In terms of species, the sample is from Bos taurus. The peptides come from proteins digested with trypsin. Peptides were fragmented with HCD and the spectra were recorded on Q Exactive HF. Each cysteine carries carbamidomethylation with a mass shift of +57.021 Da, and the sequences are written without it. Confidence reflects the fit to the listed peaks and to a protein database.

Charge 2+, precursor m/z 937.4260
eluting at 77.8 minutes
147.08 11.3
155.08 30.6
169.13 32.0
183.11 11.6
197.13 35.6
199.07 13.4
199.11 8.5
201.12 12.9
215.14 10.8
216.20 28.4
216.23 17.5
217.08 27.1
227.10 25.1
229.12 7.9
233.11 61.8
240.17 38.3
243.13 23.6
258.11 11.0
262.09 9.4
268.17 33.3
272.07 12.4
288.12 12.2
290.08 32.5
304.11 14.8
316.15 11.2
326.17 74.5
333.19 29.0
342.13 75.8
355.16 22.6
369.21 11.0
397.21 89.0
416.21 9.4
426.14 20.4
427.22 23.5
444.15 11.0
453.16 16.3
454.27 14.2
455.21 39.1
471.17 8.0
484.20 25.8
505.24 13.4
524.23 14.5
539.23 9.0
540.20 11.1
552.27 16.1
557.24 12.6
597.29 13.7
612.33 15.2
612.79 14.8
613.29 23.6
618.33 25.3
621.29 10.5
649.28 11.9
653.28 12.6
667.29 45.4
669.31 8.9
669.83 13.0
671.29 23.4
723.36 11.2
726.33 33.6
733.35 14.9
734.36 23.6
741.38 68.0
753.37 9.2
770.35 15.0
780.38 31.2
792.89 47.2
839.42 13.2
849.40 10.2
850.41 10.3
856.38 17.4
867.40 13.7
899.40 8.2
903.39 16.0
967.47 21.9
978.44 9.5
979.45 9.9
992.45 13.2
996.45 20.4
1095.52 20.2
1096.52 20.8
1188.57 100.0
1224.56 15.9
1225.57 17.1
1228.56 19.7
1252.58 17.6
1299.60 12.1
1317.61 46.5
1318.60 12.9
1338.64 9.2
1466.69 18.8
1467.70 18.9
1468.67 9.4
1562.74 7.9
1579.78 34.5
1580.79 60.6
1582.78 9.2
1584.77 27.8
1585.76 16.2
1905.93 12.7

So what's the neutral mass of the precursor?
From (m/z − 1.00728) × 2 we get 1872.837 Da.

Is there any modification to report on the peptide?
None.

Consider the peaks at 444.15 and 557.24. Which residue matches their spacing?
With a residue mass of 113.08, leucine or isoleucine (L/I) matches the gap of 113.09.

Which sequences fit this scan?
1. ECPGIEPVCVDLGDWK: confident

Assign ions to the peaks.
| m/z | ion |
|---|---|
| 1188.57 | y10 |
| 792.89 | y14 2+ |
| 1317.61 | y11 |
| 290.08 | b2 |
| 333.19 | y2 |
| 1584.77 | y14 |
| 618.33 | y5 |
| 426.14 | b4-H2O |
| 733.35 | y6 |
| 505.24 | y4 |
| 992.45 | y8 |
| 557.24 | b5 |
| 272.07 | b2-H2O |
| 1299.60 | y11-H2O |
| 444.15 | b4 |
| 262.09 | a2 |
| 539.23 | b5-H2O |

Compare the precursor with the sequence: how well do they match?
A theoretical m/z of 937.4266 puts the error at -0.6 ppm.